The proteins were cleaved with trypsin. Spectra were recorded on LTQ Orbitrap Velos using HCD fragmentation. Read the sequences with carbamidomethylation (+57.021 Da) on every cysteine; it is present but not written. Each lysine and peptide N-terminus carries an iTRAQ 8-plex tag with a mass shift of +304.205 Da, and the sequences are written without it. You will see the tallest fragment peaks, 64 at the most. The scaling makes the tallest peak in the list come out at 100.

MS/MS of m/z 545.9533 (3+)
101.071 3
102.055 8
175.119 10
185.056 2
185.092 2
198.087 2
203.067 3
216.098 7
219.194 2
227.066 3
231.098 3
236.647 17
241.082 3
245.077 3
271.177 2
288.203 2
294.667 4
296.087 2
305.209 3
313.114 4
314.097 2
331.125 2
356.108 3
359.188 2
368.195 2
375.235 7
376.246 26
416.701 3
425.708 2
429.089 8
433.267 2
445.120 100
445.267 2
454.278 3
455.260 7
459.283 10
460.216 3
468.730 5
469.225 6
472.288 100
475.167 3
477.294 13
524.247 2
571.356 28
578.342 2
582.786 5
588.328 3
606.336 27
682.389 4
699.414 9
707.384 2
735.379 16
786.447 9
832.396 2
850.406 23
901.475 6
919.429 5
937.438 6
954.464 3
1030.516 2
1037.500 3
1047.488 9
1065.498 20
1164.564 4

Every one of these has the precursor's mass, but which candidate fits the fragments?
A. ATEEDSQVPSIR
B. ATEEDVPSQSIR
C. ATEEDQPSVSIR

The answer is ATEEDSQVPSIR, option A. Looking at matched b and y ions, we get 18 for A, 11 for B and 11 for C.

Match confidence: firm
Peak annotations:
472.288	y4
571.356	y5
606.336	b3
376.246	b1
850.406	b5
1065.498	b7
236.647	y4²⁺
735.379	b4
477.294	b2
175.119	y1
459.283	b2-H2O
786.447	y7
1047.488	b7-H2O
699.414	y6
102.055	E immonium
375.235	y3
216.098	internal SQ
455.260	y4-NH3
937.438	b6
901.475	y8
919.429	b6-H2O
313.114	internal DSQ-H2O
1164.564	b8
682.389	y6-NH3
101.071	Q immonium
454.278	y4-H2O
588.328	b3-H2O
245.077	internal ED
305.209	tag ion
231.098	internal TE
1037.500	a7
227.066	internal ED-H2O
203.067	internal DS
475.167	internal TEED
288.203	y2
1030.516	y9
331.125	internal DSQ
832.396	b5-H2O
578.342	a3
185.092	internal PS
198.087	internal SQ-H2O
707.384	a4
185.056	internal DS-H2O
271.177	y2-NH3